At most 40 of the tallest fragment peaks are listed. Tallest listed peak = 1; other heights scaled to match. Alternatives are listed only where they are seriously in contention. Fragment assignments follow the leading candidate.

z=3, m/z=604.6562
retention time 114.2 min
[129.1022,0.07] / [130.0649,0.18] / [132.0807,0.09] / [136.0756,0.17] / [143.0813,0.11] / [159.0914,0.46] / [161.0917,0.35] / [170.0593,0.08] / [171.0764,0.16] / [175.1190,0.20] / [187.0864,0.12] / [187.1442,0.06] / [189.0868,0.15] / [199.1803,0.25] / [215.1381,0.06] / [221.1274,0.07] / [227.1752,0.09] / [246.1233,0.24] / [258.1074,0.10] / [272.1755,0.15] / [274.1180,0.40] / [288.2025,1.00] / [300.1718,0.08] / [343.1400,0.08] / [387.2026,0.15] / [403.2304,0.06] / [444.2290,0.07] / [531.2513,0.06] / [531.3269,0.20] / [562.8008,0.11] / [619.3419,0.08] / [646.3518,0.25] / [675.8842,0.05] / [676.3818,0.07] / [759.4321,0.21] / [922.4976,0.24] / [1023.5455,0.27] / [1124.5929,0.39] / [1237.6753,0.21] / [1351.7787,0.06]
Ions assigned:
- 288.2025: y2
- 159.0914: imm. W
- 274.1180: int. SW
- 1124.5929: y9
- 161.0917: a2
- 1023.5455: y8
- 199.1803: int. LL-28
- 646.3518: y5
- 922.4976: y7
- 246.1233: int. SW-28
- 759.4321: y6
- 1237.6753: y10
- 531.3269: y4
- 175.1190: y1
- 136.0756: imm. Y
- 171.0764: b2-18
- 189.0868: b2
- 387.2026: int. SWL
- 272.1755: int. WL-28
- 562.8008: y9^2+
- 258.1074: b3-18
- 227.1752: int. LL
- 619.3419: y10^2+
- 300.1718: int. WL
- 676.3818: y11^2+ isotope
- 215.1381: int. LT
- 403.2304: y3
- 187.1442: int. LT-28
- 675.8842: y11^2+
Matches:
1. TSSWLLTTYLDKDLR: secure, 99%
Mods: none
Formula: C82H130N20O26
Mass error: +0.1 ppm
Share of listed intensity explained: 86%
Bonds covered: 12 of 14
Source protein: Plastid lipid-associated protein/fibrillin conserved domain-containing protein (LOC100803742, I1J4S3)
Stretches of unproven order: T1-S2, S3-W4

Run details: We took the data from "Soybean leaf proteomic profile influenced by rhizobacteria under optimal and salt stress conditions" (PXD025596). The sample comes from Glycine max. Recorded for this sample: material: leaf; setting: growth chamber, vermiculite; time: 28 days after planting. The protease used was trypsin. Spectra from Q Exactive HF.